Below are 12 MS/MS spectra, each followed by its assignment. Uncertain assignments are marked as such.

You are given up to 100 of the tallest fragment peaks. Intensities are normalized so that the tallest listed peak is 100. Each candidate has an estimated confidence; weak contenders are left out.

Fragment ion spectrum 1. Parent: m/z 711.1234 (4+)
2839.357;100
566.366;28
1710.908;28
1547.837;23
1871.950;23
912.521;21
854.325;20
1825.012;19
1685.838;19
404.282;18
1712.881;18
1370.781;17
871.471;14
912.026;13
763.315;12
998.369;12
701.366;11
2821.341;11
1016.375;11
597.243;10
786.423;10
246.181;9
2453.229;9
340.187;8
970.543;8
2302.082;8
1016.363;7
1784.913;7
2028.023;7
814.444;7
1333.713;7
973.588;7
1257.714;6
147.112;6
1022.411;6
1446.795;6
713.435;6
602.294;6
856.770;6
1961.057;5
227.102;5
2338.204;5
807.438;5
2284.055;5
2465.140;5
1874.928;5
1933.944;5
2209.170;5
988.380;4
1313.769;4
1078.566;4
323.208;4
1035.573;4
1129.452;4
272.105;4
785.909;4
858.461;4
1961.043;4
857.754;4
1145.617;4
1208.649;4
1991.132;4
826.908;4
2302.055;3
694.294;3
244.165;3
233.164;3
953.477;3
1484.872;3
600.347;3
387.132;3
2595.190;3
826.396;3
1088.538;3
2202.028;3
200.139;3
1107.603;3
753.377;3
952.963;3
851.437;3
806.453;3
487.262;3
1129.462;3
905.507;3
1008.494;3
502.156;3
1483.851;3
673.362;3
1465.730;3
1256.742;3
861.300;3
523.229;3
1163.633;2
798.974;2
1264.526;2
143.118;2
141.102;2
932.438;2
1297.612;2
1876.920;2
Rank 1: K[+14.0157]LGC[+57.0215]EVLGVSVDSQFTHLAWINTPR
ID confidence: 85%
Alternative assignments: none of these - 15%
Formula: C127H201N35O37S | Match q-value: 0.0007 | Neutral mass: 2840.464 Da
Peak assignments: 487.26 -> y4, 600.35 -> y5, 602.29 -> b5, 701.37 -> b6, 785.91 -> y13 2+, 786.42 -> y6, 814.44 -> b7, 871.47 -> b8, 970.54 -> b9, 1107.60 -> y9, 1208.65 -> y10, 1685.84 -> y14, 1784.91 -> y15, 1871.95 -> b17, 2028.02 -> y18, 2338.20 -> b21-NH3

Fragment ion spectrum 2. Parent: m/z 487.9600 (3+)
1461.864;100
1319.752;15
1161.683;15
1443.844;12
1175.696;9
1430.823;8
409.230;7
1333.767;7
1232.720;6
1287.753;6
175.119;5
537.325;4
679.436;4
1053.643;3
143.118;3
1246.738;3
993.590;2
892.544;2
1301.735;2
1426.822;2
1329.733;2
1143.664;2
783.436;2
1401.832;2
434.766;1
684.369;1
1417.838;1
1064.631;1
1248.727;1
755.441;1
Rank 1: K[+14.0157]SAPATGGVK[+14.0157]KPHR
ID confidence: 85%
Alternative assignments: none of these - 15%
Formula: C64H112N22O17 | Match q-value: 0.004 | Neutral mass: 1460.858 Da
Peak assignments: 175.12 -> y1, 409.23 -> y3, 537.33 -> y4, 679.44 -> y5, 684.37 -> b8, 755.44 -> a9, 783.44 -> b9, 892.54 -> y8, 993.59 -> y9, 1053.64 -> b11, 1064.63 -> y10, 1143.66 -> y11-H2O, 1161.68 -> y11, 1232.72 -> y12, 1287.75 -> b13, 1301.74 -> y13-H2O, 1319.75 -> y13, 1461.86 -> precursor

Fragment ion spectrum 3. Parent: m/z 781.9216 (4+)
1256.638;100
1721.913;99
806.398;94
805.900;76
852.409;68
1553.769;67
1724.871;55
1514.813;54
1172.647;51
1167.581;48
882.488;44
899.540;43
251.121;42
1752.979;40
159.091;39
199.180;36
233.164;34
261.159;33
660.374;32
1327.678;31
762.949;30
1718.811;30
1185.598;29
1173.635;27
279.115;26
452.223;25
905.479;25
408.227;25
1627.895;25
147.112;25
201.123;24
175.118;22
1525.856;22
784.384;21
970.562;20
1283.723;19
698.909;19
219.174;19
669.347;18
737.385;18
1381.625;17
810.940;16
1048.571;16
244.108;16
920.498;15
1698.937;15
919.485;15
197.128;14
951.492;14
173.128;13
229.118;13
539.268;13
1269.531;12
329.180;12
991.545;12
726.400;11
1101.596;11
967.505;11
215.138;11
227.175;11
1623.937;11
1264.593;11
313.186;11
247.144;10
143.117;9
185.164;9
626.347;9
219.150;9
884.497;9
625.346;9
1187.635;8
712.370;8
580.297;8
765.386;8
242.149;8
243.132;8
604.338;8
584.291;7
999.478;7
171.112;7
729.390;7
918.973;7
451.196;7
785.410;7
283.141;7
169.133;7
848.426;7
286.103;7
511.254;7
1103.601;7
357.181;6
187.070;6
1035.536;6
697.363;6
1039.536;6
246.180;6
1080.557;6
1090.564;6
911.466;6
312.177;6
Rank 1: LFNHLSAVSESIQALGWVAMAPK[+14.0157]PGPYVK
ID confidence: 85%
Alternative assignments: none of these - 15%
Formula: C146H226N36O38S | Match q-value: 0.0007 | Neutral mass: 3123.657 Da
Peak assignments: 147.11 -> y1, 159.09 -> immonium W, 233.16 -> a2, 242.15 -> internal ALG, 246.18 -> y2, 261.16 -> b2, 313.19 -> internal IQA, 329.18 -> internal SIQ, 452.22 -> internal NHLS, 584.29 -> b11-H2O 2+, 625.35 -> b5, 660.37 -> y6, 712.37 -> b6, 729.39 -> y13 2+, 882.49 -> b8, 899.54 -> y8, 905.48 -> y17-NH3 2+, 918.97 -> b17-NH3 2+, 951.49 -> b9-H2O, 970.56 -> y9, 1080.56 -> b10-H2O, 1101.60 -> y10, 1167.58 -> b11-H2O, 1172.65 -> y11, 1185.60 -> b11, 1514.81 -> y14, 1627.90 -> y15, 1698.94 -> y16

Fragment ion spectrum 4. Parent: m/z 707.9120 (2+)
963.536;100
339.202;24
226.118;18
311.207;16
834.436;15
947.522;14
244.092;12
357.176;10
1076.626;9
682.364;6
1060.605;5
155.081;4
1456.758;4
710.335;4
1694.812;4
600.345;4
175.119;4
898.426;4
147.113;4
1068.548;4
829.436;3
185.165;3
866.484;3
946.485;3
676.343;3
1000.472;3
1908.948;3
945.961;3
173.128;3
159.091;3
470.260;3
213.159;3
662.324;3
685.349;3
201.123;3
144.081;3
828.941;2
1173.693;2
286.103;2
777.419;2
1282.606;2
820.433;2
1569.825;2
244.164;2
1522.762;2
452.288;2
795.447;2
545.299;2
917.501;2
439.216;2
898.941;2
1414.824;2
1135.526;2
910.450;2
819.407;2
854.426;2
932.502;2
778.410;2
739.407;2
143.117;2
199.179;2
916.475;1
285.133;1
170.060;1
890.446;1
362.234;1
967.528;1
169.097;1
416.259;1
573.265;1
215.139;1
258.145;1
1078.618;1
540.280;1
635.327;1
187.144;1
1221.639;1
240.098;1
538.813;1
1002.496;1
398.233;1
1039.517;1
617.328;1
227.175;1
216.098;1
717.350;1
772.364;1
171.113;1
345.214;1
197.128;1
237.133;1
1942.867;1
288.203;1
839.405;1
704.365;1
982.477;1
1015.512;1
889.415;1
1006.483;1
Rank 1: [+26.0157]-AGALLPAIHEQLR
ID confidence: 85%
Alternative assignments: none of these - 15%
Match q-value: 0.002 | Neutral mass: 1413.809 Da
Peak assignments: 155.08 -> b2, 169.10 -> internal PA, 175.12 -> y1, 199.18 -> internal LL-CO, 226.12 -> b3, 227.18 -> internal LL, 288.20 -> y2, 311.21 -> a4, 339.20 -> b4, 416.26 -> y3, 452.29 -> b5, 538.81 -> y9 2+, 545.30 -> y4, 676.34 -> internal PAIHEQ, 682.36 -> y5, 795.45 -> y6, 866.48 -> y7, 963.54 -> y8, 1076.63 -> y9, 1414.82 -> precursor

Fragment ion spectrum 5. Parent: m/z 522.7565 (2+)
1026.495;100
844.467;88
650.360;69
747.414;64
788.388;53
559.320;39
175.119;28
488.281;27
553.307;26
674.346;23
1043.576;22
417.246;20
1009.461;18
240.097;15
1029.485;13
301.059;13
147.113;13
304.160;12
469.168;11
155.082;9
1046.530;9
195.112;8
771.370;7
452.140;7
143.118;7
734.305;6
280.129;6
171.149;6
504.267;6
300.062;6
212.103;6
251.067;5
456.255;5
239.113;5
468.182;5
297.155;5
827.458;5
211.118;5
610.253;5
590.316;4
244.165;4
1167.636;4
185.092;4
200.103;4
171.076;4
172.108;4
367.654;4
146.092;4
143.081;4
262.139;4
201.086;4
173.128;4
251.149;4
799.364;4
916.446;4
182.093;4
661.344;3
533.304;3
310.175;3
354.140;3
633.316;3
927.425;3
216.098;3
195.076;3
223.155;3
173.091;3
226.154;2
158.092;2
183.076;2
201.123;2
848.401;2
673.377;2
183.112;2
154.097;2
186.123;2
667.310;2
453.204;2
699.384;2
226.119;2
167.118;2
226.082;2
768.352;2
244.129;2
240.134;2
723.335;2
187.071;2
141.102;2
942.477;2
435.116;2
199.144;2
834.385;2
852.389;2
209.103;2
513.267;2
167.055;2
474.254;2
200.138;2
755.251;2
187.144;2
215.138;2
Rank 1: QQNN[+0.9840]AALER
ID confidence: 99%
Formula: C41H69N15O17 | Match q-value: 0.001 | Neutral mass: 1043.498 Da
Peak assignments: 158.09 -> y1-NH3, 175.12 -> y1, 239.11 -> b2-H2O, 240.10 -> b2-NH3, 304.16 -> y2, 354.14 -> b3-NH3, 417.25 -> y3, 468.18 -> b4-H2O, 469.17 -> b4-NH3, 488.28 -> y4, 559.32 -> y5, 610.25 -> b6-H2O, 674.35 -> y6, 723.34 -> b7-H2O, 788.39 -> y7, 852.39 -> b8-H2O, 916.45 -> y8

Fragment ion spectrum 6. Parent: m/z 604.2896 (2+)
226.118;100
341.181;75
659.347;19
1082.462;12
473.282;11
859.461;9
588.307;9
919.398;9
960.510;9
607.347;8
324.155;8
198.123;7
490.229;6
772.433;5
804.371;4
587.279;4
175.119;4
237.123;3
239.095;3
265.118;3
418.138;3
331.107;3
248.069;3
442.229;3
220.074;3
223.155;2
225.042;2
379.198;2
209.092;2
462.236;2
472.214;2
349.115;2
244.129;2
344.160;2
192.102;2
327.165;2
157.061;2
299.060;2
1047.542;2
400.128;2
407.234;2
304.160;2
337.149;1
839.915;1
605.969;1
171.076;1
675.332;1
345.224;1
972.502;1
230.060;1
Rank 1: C[+57.0215]STSIAN[+0.9840]QAVR
ID confidence: 99%
Formula: C47H82N16O19S | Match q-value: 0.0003 | Neutral mass: 1206.565 Da
Peak assignments: 175.12 -> y1, 220.07 -> a2, 230.06 -> b2-H2O, 248.07 -> b2, 331.11 -> b3-H2O, 345.22 -> y3, 349.12 -> b3, 418.14 -> b4-H2O, 473.28 -> y4, 588.31 -> y5, 659.35 -> y6, 772.43 -> y7, 859.46 -> y8, 960.51 -> y9, 1047.54 -> y10

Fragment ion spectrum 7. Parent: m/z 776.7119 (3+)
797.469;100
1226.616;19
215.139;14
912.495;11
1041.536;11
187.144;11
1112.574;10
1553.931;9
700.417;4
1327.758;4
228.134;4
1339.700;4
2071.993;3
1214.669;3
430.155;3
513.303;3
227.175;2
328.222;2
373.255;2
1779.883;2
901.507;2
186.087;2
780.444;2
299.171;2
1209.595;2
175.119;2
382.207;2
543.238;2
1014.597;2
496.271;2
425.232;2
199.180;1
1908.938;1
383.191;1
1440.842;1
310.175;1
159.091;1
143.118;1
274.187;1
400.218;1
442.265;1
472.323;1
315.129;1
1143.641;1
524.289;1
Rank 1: QQYESVAAK[+14.0157]NLQEAEEWYK
ID confidence: 15%
Alternative assignments: QQYESVAAKNLQE[+14.0157]AEEWYK - 5%; QQYESVAAKNLQEAE[+14.0157]EWYK - 5%; QQYESVAAKNLQEAEE[+14.0157]WYK - 5%; none of these - 70%
Neutral mass: 2327.114 Da
Peak assignments for the leading candidate: 159.09 -> immonium W, 310.18 -> y2, 1779.88 -> y15, 1908.94 -> y16, 2071.99 -> y17

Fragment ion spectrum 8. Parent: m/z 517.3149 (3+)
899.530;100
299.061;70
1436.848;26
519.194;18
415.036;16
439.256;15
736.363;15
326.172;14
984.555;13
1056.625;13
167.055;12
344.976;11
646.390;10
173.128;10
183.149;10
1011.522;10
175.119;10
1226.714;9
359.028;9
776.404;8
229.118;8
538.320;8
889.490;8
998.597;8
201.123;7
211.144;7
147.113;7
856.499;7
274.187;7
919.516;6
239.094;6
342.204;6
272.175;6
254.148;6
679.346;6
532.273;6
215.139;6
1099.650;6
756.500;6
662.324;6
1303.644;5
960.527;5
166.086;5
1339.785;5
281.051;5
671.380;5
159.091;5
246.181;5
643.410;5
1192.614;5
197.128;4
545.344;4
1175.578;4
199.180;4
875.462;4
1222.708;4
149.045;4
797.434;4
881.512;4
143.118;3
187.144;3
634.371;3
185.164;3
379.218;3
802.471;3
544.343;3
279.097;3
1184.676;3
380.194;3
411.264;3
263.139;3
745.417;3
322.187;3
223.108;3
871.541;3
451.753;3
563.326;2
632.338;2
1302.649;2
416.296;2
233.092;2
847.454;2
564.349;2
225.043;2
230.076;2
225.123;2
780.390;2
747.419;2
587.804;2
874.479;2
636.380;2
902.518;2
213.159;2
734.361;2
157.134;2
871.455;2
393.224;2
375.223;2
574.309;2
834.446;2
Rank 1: IPLDLVPK[+27.9949]TEIKR
ID confidence: 90%
Formula: C71H124N18O20 | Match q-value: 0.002 | Neutral mass: 1548.923 Da
Peak assignments: 175.12 -> y1, 183.15 -> a2, 211.14 -> b2, 326.17 -> internal PLD, 342.20 -> internal LDL, 393.22 -> y6-NH3 2+, 416.30 -> y3, 439.26 -> b4, 538.32 -> internal PLDLV, 545.34 -> y4, 646.39 -> y5, 802.47 -> y6, 881.51 -> y7-H2O, 899.53 -> y7, 998.60 -> y8, 1226.71 -> y10, 1339.79 -> y11, 1436.85 -> y12

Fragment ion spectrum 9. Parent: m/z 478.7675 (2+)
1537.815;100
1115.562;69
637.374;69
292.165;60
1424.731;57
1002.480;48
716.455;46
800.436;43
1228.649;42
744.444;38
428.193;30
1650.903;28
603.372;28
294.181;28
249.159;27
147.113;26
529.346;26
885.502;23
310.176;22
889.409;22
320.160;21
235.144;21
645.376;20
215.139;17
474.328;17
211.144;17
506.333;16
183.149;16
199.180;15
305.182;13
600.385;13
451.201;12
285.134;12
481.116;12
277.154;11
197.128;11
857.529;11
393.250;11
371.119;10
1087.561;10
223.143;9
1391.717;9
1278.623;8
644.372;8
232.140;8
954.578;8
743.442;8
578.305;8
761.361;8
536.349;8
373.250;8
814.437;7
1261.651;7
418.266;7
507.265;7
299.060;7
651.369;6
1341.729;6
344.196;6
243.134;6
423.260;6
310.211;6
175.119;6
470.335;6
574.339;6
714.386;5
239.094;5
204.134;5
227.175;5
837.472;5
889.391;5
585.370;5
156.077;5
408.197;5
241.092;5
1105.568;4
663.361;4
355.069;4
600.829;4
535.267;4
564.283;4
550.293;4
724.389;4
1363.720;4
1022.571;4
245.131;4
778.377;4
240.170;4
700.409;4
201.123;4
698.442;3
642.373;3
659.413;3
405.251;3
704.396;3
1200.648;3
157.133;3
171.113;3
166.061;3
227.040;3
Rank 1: K[+27.9949]YMLVFK
ID confidence: 90%
Formula: C47H73N9O10S | Neutral mass: 955.520 Da
Peak assignments: 147.11 -> y1, 277.15 -> y2-NH3, 292.17 -> a2, 294.18 -> y2, 320.16 -> b2, 393.25 -> y3, 408.20 -> internal YML, 451.20 -> b3, 506.33 -> y4, 507.27 -> internal YMLV, 564.28 -> b4, 637.37 -> y5, 800.44 -> y6

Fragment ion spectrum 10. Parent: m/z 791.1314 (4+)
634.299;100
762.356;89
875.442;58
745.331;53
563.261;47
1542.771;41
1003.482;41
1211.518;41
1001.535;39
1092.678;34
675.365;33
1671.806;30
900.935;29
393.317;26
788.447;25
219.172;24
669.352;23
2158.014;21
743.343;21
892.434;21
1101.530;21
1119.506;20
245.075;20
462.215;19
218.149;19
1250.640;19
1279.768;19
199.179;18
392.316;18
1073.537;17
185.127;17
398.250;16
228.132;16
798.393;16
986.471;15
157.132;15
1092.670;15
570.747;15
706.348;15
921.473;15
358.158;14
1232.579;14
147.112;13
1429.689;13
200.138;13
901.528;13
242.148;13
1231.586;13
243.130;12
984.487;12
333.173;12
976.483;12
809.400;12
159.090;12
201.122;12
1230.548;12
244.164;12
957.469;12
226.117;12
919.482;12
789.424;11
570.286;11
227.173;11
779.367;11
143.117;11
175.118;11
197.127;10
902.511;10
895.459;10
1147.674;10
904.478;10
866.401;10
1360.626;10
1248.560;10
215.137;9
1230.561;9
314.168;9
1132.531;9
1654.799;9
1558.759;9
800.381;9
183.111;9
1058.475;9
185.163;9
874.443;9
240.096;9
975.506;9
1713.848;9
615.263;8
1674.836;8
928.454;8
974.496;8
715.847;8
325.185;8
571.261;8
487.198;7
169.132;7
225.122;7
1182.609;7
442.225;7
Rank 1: ALEQQVEEMK[+14.0157]TQLEELEDELQATEDAK
ID confidence: 80%
Alternative assignments: none of these - 20%
Neutral mass: 3160.496 Da
Peak assignments: 147.11 -> y1, 157.13 -> a2, 185.13 -> b2, 200.14 -> y2-H2O, 201.12 -> y2-NH3, 215.14 -> internal LE-CO, 218.15 -> y2, 225.12 -> internal LE-H2O, 228.13 -> internal QV, 242.15 -> internal QL, 243.13 -> internal LE, 244.16 -> internal K[+14.0157]T, 245.08 -> internal ED, 314.17 -> b3, 333.17 -> y3, 358.16 -> internal VEE, 442.23 -> b4, 462.22 -> y4, 487.20 -> internal ELED, 563.26 -> y5, 570.29 -> b5, 634.30 -> y6, 669.35 -> b6, 706.35 -> b12-H2O 2+, 745.33 -> y7-NH3, 762.36 -> y7, 798.39 -> b7, 875.44 -> y8, 900.94 -> b15 2+, 957.47 -> b16 2+, 986.47 -> y9-H2O, 1058.48 -> b9, 1119.51 -> y10, 1230.55 -> y11-H2O, 1248.56 -> y11, 1360.63 -> y23 2+, 1429.69 -> b12, 1542.77 -> b13, 1654.80 -> b14-NH3, 1671.81 -> b14, 2158.01 -> b18

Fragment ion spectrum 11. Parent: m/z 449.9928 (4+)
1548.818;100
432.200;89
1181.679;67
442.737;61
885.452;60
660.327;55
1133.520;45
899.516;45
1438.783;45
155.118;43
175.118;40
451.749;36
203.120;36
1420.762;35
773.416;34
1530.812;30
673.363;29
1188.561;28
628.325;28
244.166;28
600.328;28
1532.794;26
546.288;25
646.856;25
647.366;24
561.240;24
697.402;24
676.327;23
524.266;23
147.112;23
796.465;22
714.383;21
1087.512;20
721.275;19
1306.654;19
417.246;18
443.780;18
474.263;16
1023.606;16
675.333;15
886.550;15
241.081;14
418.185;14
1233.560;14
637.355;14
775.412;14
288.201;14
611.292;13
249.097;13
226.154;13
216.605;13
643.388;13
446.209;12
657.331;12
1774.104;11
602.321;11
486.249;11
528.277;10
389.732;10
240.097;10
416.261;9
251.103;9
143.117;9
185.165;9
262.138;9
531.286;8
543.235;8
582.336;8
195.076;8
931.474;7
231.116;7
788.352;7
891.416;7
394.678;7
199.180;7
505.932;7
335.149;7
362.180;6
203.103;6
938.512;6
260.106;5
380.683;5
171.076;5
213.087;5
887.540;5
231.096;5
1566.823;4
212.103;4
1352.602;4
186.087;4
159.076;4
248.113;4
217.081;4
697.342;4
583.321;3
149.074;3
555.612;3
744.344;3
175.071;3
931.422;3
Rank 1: VMQEQGTHPKFQK[+14.0157]PK
ID confidence: 65%
Alternative assignments: VMQEQGTHPK[+14.0157]FQKPK - 20%; none of these - 15%
Neutral mass: 1795.942 Da
Peak assignments for the leading candidate: 147.11 -> y1, 203.12 -> a2, 226.15 -> y2-H2O, 231.12 -> b2, 244.17 -> y2, 443.78 -> y7 2+, 582.34 -> y10-H2O 2+, 643.39 -> internal PKFQK[+14.0157], 646.86 -> y11-NH3 2+, 697.34 -> b12-H2O 2+, 775.41 -> y13-NH3 2+, 886.55 -> y7, 1023.61 -> y8, 1181.68 -> y10, 1420.76 -> y12-H2O, 1438.78 -> y12, 1548.82 -> y13-H2O, 1566.82 -> y13

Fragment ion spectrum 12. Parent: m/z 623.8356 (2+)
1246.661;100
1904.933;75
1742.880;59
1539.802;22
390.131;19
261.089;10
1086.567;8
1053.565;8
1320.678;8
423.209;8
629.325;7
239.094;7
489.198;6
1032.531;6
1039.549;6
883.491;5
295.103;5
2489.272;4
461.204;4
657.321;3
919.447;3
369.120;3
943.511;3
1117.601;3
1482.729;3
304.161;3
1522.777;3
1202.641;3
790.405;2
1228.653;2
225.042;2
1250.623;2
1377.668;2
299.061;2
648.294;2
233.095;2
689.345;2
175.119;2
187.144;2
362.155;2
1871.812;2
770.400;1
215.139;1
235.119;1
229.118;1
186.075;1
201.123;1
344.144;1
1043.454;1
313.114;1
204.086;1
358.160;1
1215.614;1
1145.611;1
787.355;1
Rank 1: TLIEK[+14.0157]TNEER
ID confidence: 40%
Alternative assignments: none of these - 60%
Neutral mass: 1245.657 Da
Peak assignments: 175.12 -> y1, 187.14 -> a2, 215.14 -> b2, 304.16 -> y2, 648.29 -> y5, 790.41 -> y6, 919.45 -> y7, 943.51 -> b8, 1032.53 -> y8, 1145.61 -> y9, 1246.66 -> precursor

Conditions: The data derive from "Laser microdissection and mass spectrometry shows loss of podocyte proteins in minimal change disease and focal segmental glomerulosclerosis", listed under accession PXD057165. This one is from Homo sapiens. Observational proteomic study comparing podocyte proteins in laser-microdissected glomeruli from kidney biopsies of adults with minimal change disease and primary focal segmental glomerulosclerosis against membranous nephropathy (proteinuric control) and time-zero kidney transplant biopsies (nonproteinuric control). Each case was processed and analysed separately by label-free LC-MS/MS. The sample: material: kidney glomeruli (laser-microdissected, FFPE biopsy); clinical group: membranous nephropathy. The protease used was trypsin. Acquired on Q Exactive.